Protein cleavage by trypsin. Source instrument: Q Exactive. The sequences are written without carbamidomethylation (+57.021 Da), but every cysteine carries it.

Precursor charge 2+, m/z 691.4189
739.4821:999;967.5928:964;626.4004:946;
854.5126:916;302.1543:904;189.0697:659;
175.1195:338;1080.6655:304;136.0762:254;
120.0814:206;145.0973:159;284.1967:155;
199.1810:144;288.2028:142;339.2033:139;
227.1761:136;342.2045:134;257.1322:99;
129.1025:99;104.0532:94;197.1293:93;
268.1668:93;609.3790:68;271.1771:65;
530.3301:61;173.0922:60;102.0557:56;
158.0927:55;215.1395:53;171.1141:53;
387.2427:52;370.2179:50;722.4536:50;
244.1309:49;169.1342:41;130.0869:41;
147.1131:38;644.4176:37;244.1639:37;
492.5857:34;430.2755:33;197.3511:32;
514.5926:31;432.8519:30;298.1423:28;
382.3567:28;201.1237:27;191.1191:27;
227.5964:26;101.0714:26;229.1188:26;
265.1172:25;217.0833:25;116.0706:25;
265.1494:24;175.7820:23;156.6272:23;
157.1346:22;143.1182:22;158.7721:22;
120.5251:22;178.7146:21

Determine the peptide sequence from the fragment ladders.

A precursor at m/z 691.4189 with charge 2+ means a neutral mass of 1380.823 Da.

y series read C-terminus first; origin at water plus a proton (19.018):
y1 175.1195: +156.1017 = R
y2 288.2028: +113.0833 = L/I
y4 430.2755: +142.0727 = a mass that would fit A + A
y6 626.4004: +196.1249 = a gap consistent with P + V
y7 739.4821: +113.0817 = L/I
y8 854.5126: +115.0305 = D
y9 967.5928: +113.0802 = L/I
y10 1080.6655: +113.0727 = L/I
MH+ minus the last y ion: 301.17 = a stretch of undetermined residues

b ions, from the N-terminus, starting at a proton (1.007):
b2 189.0697: +188.0624 = a gap consistent with G + M, or S + T
b3 302.1543: +113.0846 = L/I

Combined: [188.0624]LLLDL[196.1249][142.0727]LR. These steps give only the mass of each gap. Each L may be isoleucine.

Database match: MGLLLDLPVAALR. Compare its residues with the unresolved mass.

188.0624 Da is MG, whose residues add up to 188.062.
196.1249 Da is PV, whose residues add up to 196.121.
142.0727 Da is AA, whose residues add up to 142.074.
The whole peptide comes to 1380.816 Da, against 1380.823 measured.

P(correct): 99%
What each peak is: 739.4821 [y7] | 967.5928 [y9] | 626.4004 [y6] | 854.5126 [y8] | 302.1543 [b3] | 189.0697 [b2] | 175.1195 [y1] | 1080.6655 [y10] | 284.1967 [internal-GLL] | 199.1810 [internal-LL-CO] | 288.2028 [y2] | 339.2033 [internal-PVAA] | 227.1761 [internal-LL] | 342.2045 [internal-LLD] | 104.0532 [immonium M] | 197.1293 [internal-PV] | 268.1668 [internal-PVA] | 609.3790 [y6-NH3] | 271.1771 [y2-NH3] | 158.0927 [y1-NH3] | 171.1141 [internal-GL] | 722.4536 [y7-NH3] | 169.1342 [internal-PV-CO] | 430.2755 [y4] | 201.1237 [internal-LD-CO] | 229.1188 [internal-LD] | 143.1182 [internal-GL-CO]